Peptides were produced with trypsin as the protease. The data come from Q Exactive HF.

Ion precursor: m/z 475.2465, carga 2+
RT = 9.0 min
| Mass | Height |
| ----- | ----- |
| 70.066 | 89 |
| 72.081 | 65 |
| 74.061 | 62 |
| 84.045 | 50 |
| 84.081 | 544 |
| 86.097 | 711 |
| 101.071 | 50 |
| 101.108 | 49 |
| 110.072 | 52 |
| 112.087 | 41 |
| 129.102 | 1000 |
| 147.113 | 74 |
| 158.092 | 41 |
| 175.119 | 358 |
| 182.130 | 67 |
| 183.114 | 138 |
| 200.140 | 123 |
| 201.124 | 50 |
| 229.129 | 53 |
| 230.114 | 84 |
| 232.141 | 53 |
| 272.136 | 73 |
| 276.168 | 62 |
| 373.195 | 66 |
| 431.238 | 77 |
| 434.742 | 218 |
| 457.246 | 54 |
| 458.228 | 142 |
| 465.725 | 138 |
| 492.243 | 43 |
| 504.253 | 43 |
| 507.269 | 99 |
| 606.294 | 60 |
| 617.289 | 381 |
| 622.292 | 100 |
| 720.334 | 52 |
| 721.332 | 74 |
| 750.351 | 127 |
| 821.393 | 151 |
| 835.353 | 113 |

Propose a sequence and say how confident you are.
KAQDFQGR - secure

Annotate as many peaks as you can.
84.045 = imm Q-NH3, 84.081 = imm K-NH3, 101.071 = imm Q, 101.108 = a1, 112.087 = imm R-NH3, 158.092 = y1-NH3, 175.119 = y1, 182.130 = b2-H2O, 183.114 = b2-NH3, 200.140 = b2, 232.141 = y2, 507.269 = y4, 622.292 = y5, 750.351 = y6, 821.393 = y7

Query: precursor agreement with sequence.
Since the calculated m/z is 475.2461, the error works out to +0.8 ppm.

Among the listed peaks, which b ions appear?
b2.

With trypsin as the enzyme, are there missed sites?
1, located after K1.

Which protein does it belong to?
Polymeric immunoglobulin receptor (PIGR, P81265), residues 289 to 296.